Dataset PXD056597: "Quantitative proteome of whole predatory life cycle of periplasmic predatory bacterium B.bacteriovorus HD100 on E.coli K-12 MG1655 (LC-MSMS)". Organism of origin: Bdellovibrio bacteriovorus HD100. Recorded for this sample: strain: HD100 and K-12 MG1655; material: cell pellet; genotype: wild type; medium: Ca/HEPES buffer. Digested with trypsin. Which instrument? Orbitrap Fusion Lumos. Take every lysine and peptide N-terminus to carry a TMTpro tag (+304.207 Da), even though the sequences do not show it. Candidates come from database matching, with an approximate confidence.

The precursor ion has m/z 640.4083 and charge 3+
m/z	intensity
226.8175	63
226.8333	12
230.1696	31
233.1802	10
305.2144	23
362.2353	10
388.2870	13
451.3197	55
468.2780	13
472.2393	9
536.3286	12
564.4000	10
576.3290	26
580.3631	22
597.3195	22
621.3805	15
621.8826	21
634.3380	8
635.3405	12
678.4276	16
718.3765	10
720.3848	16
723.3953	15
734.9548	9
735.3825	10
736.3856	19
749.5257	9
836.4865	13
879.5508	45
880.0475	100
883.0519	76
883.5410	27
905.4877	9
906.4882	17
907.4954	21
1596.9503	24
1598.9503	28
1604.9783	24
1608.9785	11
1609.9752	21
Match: GVDFLTVKK
Confidence in the match: 90%
Calculated mass: 1918.2073 Da | Error: -2.2 ppm | Matched intensity: 17% | From protein: Adventurous gliding motility protein S (aglS, Q6MPL2) | Protein positions: 161-169 | Species: Bdellovibrio bacteriovorus | Order not fixed by the main ion series: V2-D3, T6-K8
Peaks accounted for: 451.3197 [y1], 576.3290 [b3], 305.2144 [cleaved tag], 723.3953 [b4], 836.4865 [b5], 362.2353 [b1], 734.9548 [b8++]